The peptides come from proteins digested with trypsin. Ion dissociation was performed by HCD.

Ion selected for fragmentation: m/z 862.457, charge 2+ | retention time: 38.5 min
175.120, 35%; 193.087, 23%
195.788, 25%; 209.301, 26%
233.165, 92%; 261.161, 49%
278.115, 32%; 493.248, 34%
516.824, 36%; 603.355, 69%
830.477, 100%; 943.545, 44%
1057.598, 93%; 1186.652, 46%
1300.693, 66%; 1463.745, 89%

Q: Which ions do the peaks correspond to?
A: y1 = 175.120; y5 = 603.355; y7 = 830.477; y8 = 943.545; y9 = 1057.598; y10 = 1186.652; y11 = 1300.693; y12 = 1463.745; b2 = 261.161; a2 = 233.165; internal YN = 278.115

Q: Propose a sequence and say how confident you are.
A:
#1 FLYNENINIESLVR | 99%

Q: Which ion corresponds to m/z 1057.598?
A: It is y9 at m/z 1057.598: the last 9 residues (NINIESLVR), charge 1+.

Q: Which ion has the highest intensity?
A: Ion: y7. m/z: 830.477. Corresponds to the last 7 residues (NIESLVR), charge 1+.

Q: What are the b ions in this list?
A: b2.

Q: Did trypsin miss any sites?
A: It has none.